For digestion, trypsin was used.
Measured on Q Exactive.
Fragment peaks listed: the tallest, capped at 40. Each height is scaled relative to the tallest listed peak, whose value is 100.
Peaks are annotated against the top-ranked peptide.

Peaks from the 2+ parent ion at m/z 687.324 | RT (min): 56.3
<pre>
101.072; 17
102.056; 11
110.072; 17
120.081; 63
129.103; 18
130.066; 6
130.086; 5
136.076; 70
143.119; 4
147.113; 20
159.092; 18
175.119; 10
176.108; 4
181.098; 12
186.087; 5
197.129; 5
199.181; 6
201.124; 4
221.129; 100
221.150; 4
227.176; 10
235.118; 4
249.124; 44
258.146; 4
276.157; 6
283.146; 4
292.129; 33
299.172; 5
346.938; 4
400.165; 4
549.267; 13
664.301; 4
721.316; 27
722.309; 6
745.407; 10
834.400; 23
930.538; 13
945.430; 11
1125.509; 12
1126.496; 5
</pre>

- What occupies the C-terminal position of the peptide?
  K, lysine.

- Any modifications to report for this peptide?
  No.

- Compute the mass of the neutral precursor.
  1372.633 Da; that is (m/z − 1.00728) times 2.

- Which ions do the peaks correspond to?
  221.129: a2, 136.076: imm Y, 120.081: imm F, 249.124: b2, 292.129: YQ internal, 721.316: y6, 834.400: y7, 147.113: y1, 129.103: y1-H2O, 159.092: imm W, 101.072: imm Q, 549.267: y4, 102.056: imm E, 945.430: y8-NH3, 276.157: y2, 130.086: y1-NH3, 299.172: QIG internal, 258.146: y2-H2O, 664.301: y5

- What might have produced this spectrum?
  #1 TFYQIGDSWEK (prob. 99%)

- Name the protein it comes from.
  Fibronectin (Fn1, P11276), residues 568 to 578.

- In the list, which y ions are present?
  y1, y2, y4, y5, y6 and y7.

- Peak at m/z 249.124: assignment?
  The annotation at m/z 249.124 is b2, which stands for the first 2 residues (TF), charge 1+.

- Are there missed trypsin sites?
  No.